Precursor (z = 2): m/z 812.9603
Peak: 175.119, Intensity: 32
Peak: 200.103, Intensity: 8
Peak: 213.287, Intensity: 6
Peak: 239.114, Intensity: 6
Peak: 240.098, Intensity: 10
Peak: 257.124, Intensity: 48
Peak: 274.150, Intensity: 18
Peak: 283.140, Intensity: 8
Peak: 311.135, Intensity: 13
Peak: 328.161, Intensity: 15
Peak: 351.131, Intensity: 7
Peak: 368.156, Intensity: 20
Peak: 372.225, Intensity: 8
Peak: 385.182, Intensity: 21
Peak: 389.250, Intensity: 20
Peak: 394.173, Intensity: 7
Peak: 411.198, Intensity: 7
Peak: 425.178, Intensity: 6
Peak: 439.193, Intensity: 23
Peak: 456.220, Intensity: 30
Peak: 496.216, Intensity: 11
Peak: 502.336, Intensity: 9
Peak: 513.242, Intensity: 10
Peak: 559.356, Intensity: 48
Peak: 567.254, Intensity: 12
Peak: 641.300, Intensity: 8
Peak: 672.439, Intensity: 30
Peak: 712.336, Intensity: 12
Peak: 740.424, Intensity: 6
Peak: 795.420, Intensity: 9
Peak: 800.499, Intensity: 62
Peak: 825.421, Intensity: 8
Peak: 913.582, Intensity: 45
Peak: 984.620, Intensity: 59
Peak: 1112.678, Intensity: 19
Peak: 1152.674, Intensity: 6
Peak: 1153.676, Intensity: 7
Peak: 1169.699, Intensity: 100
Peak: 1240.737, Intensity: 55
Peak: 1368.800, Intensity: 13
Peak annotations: 1169.70 (y10); 800.50 (y6); 984.62 (y8); 1240.74 (y11); 257.12 (b3); 559.36 (y4); 913.58 (y7); 175.12 (y1); 672.44 (y5); 456.22 (b5); 439.19 (b5-NH3); 385.18 (b4); 368.16 (b4-NH3); 389.25 (y2); 1112.68 (y9); 328.16 (internal AQQ); 1368.80 (y12); 712.34 (b8); 496.22 (b6-NH3); 240.10 (b3-NH3); 513.24 (b6); 502.34 (y3); 825.42 (b9); 372.23 (y2-NH3); 200.10 (internal AQ); 641.30 (b7); 1153.68 (y10-NH3 iso1); 239.11 (b3-H2O); 1152.67 (y10-NH3); 740.42 (y13-NH3^2+)
Top hit: GAQQAGQAIQLGLK[hydroxyisobutyryl]R 0.90
Mods: hydroxyisobutyrylation on K14
Matched intensity: 89%
Order taken from the database: G1-Q3

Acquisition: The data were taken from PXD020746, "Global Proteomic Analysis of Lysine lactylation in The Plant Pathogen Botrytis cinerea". The sample: organism: Botrytis cinerea; strain: B05.10; material: mycelium; genotype: wild type; medium: YEPD; extract: anti-lactyllysine enriched tryptic peptides. The proteins were cleaved with trypsin. Instrument used: Q Exactive HF. Fragmentation used: HCD.